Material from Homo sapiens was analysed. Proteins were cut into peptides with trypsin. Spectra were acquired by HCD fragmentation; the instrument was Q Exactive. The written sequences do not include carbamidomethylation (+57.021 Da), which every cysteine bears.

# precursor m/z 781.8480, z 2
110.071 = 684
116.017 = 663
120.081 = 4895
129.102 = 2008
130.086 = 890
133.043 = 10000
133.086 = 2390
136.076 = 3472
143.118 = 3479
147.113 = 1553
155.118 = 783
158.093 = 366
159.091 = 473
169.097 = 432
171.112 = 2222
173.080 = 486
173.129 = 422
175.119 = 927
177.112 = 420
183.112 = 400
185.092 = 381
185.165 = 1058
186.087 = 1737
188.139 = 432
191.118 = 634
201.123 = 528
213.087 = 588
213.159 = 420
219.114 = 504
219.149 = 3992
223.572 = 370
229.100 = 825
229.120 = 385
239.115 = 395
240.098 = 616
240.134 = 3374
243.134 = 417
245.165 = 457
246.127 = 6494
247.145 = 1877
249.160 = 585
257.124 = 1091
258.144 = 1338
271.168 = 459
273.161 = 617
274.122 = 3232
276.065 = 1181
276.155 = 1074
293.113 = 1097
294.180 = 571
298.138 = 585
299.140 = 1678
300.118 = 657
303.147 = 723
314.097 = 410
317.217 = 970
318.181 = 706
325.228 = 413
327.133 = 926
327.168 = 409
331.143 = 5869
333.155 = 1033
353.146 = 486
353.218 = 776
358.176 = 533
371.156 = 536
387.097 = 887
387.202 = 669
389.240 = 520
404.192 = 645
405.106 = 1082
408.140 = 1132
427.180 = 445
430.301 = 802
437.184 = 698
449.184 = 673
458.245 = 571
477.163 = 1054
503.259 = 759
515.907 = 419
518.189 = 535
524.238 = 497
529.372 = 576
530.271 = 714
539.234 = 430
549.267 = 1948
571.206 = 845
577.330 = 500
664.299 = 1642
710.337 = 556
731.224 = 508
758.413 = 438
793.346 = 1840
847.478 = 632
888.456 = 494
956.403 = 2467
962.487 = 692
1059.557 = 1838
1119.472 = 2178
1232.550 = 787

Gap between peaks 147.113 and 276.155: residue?
The distance between the peaks is 129.042, which fits the residue mass of glutamate (E), 129.043.

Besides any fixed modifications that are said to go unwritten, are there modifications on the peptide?
No modifications to list.

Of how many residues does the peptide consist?
The peptide has 12 residues.

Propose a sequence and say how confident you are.
GLCLYYEDCIEK
Match probability: 99%
Next best: none found

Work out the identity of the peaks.
y1 at 147.113; y2 at 276.155; y3 at 389.240; y4 at 549.267; y5 at 664.299; y6 at 793.346; y7 at 956.403; y8 at 1119.472; y9 at 1232.550; b2 at 171.112; b3 at 331.143; y1-H2O at 129.102; y1-NH3 at 130.086; y2-H2O at 258.144; a2 at 143.118; a3 at 303.147; int EDC-H2O at 387.097; int EDC at 405.106; int YED at 408.140; int CLY at 437.184; int EDCI at 518.189; int YYED at 571.206; Imm-C(cam) at 133.043; Imm-Y at 136.076

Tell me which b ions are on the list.
b2 and b3.

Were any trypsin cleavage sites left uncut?
None were missed.

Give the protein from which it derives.
DnaJ homolog subfamily C member 7 (DNAJC7, Q99615), residues 217 to 228.